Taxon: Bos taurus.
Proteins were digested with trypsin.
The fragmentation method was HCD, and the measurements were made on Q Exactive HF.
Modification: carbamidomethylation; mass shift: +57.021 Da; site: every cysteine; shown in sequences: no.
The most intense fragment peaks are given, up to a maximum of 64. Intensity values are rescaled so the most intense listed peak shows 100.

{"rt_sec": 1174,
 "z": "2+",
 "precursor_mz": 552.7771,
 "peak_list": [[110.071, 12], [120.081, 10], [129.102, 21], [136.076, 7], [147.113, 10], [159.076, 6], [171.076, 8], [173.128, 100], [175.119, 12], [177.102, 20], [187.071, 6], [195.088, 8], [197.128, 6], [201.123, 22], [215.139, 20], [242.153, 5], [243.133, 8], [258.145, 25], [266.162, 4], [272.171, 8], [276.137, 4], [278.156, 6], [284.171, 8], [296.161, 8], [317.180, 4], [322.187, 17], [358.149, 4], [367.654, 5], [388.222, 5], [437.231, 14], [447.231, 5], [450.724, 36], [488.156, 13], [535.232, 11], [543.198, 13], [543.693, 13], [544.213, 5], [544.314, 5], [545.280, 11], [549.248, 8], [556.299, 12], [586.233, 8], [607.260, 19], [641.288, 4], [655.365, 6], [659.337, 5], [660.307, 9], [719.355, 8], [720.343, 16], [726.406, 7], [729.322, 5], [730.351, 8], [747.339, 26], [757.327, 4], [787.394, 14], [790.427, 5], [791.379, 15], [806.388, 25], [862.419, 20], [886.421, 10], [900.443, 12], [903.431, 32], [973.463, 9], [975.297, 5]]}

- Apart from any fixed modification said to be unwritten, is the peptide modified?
  No, none.

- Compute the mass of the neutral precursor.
  It comes to 1103.540 Da, via (m/z − 1.00728) × 2.

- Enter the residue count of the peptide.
  10 residues in total.

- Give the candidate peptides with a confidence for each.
  ELAALCQSGR (prob. 99%)

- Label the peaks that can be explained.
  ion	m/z
y1	175.119
a2	215.139
b2	243.133
b3-H2O	296.161
y4	447.231
y5	607.260
y6	720.343
y7	791.379
y8	862.419
Likely also present: GHYNNVSCAVFHPR/3 at m/z 553.26, with b2 195.088, y2 272.171, b3 358.149, y4 556.299, b5 586.233, y5 655.365, y6 726.406, y8 973.463